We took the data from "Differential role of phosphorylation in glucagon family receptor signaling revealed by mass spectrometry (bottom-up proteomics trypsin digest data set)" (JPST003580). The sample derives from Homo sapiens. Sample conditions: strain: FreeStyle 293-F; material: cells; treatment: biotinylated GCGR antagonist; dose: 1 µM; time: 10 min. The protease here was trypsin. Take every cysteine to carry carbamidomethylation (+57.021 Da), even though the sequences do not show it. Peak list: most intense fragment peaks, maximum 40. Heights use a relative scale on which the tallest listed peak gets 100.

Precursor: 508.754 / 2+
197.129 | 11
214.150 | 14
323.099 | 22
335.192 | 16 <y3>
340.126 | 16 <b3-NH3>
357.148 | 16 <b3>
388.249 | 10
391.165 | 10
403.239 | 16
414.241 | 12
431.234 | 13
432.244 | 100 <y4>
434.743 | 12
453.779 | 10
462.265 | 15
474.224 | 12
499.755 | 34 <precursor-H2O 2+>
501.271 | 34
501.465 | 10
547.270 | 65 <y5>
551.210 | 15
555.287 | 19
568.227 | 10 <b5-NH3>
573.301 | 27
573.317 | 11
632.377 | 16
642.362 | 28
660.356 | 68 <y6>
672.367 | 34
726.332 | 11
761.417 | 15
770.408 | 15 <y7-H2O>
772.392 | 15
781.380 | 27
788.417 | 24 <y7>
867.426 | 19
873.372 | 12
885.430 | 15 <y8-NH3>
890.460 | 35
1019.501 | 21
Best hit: NNQLDPTSK
Reliability: near certain
Bonds covered: 5 of 8; From protein: Acylglycerol kinase, mitochondrial (AGK, Q53H12); Residues: 319-327; Taxon: Homo sapiens; Precursor neutral mass: 1015.493 Da